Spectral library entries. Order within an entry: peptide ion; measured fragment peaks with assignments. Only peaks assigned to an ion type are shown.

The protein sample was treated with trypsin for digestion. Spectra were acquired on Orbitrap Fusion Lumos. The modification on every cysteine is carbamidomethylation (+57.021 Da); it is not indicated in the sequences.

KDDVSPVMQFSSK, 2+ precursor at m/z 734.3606
```text
mz[923.463]=100 <y8>
mz[1010.496]=73 <y9>
mz[129.102]=50 <y1-H2O>
mz[727.342]=35 <y6>
mz[468.245]=30 <y4>
mz[1339.612]=30 <y12>
mz[321.176]=26 <y3>
mz[359.155]=26 <b3>
mz[244.128]=23 <b2>
mz[596.302]=22 <y5>
mz[1224.586]=21 <y11>
mz[234.144]=20 <y2>
mz[1109.568]=18 <y10>
mz[741.376]=17 <b7>
mz[430.229]=17 <a4>
mz[545.256]=16 <b5>
mz[226.118]=14 <b2-H2O>
mz[456.227]=13 <int(PVMQ)>
mz[872.413]=13 <b8>
mz[147.113]=13 <y1>
mz[458.224]=12 <b4>
mz[341.144]=11 <b3-H2O>
mz[1000.473]=11 <b9>
mz[260.106]=11 <int(MQ)>
mz[690.326]=11 <int(PVMQFS)>
mz[579.276]=11 <y5-NH3>
mz[527.242]=11 <b5-H2O>
mz[517.260]=10 <a5>
mz[826.411]=10 <y7>
mz[603.293]=9 <int(PVMQF)>
mz[342.128]=9 <b3-NH3>
mz[284.157]=8 <int(VSP)>
mz[120.080]=7 <immonium F>
mz[197.128]=7 <int(PV)>
```
Confidence in the match: near certain

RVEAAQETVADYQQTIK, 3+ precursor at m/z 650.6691
```text
mz[966.487]=100 <y8>
mz[867.429]=97 <b8-H2O>
mz[527.293]=74 <b5>
mz[655.351]=73 <b6>
mz[784.393]=66 <b7>
mz[885.441]=58 <b8>
mz[895.450]=50 <y7>
mz[780.424]=29 <y6>
mz[456.256]=22 <b4>
mz[1065.555]=22 <y9>
mz[136.076]=14 <immonium Y>
mz[617.362]=13 <y5>
mz[756.399]=13 <a7>
mz[984.509]=13 <b9>
mz[489.303]=12 <y4>
mz[361.244]=11 <y3>
mz[956.518]=11 <a9>
mz[948.470]=10 <y8-H2O>
mz[1170.568]=10 <b11>
mz[857.447]=10 <a8>
mz[147.113]=10 <y1>
mz[499.298]=8 <a5>
mz[385.219]=8 <b3>
mz[101.071]=8 <immonium Q>
mz[102.055]=7 <immonium E>
mz[627.357]=7 <a6>
mz[966.497]=7 <b9-H2O>
mz[292.129]=7 <int(YQ)>
mz[472.276]=6 <y4-NH3>
```
Confidence in the match: near certain

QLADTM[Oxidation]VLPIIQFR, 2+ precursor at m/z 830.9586
```text
mz[773.465]=100 <y6>
mz[886.548]=46 <y7>
mz[985.620]=29 <y8>
mz[1169.707]=20 <y10-CH4SO>
mz[1355.771]=19 <y12-CH4SO>
mz[214.154]=19 <a2>
mz[1284.733]=11 <y11-CH4SO>
mz[242.149]=10 <b2>
mz[1068.650]=10 <y9-CH4SO>
mz[450.245]=8 <y3>
mz[313.186]=8 <b3>
mz[512.238]=8 <b5-NH3>
mz[410.203]=7 <b4-H2O>
mz[224.139]=7 <b2-H2O>
mz[175.118]=7 <y1>
mz[1419.755]=6 <y12>
mz[563.329]=6 <y4>
mz[296.160]=5 <b3-NH3>
mz[322.187]=5 <y2>
mz[1233.701]=4 <y10>
mz[211.143]=4 <int(LP)>
mz[659.272]=4 <b6-NH3>
mz[756.433]=4 <y6-NH3>
mz[249.090]=4 <int(TM[Oxidation])>
mz[295.173]=3 <b3-H2O>
```
Confidence in the match: near certain

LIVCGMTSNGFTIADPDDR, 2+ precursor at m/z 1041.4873
```text
mz[502.224]=100 <y4>
mz[290.145]=41 <y2>
mz[199.180]=22 <a2>
mz[227.175]=20 <b2>
mz[175.119]=18 <y1>
mz[1408.629]=12 <y13>
mz[902.421]=11 <y8>
mz[688.289]=11 <y6>
mz[1307.580]=11 <y12>
mz[1106.511]=11 <y10>
mz[349.099]=7 <int(CGM)>
mz[1220.544]=7 <y11>
mz[801.376]=7 <y7>
mz[317.127]=6 <int(VCG)>
mz[617.251]=6 <y5>
mz[260.105]=5 <int(VC)>
mz[218.058]=4 <int(CG)>
mz[1596.686]=4 <y15>
mz[326.241]=4 <b3>
mz[485.199]=4 <y4-NH3>
mz[484.212]=3 <y4-H2O>
mz[1377.653]=3 <b13-NH3>
mz[1756.712]=3 <y16>
mz[450.146]=2 <int(CGMT)>
mz[1049.478]=2 <y9>
```
Confidence in the match: near certain

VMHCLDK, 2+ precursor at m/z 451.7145
```text
mz[672.312]=100 <y5>
mz[535.254]=44 <y4>
mz[803.353]=43 <y6>
mz[203.121]=39 <a2>
mz[298.096]=32 <int(HC)>
mz[526.206]=30 <int(HCLD)>
mz[110.071]=23 <immonium H>
mz[269.105]=18 <int(MH)>
mz[129.102]=18 <y1-H2O>
mz[147.113]=17 <y1>
mz[130.086]=15 <y1-NH3>
mz[262.139]=15 <y2>
mz[429.137]=12 <int(MHC)>
mz[368.174]=12 <b3>
mz[389.148]=10 <int(CLD)>
mz[411.180]=8 <int(HCL)>
mz[246.127]=8 <int(CL-CO)>
mz[654.301]=8 <y5-H2O>
mz[104.053]=7 <immonium M>
mz[375.224]=6 <y3>
mz[274.121]=5 <int(CL)>
mz[542.223]=4 <int(MHCL)>
mz[518.229]=3 <y4-NH3>
mz[350.163]=3 <b3-H2O>
```
Confidence in the match: near certain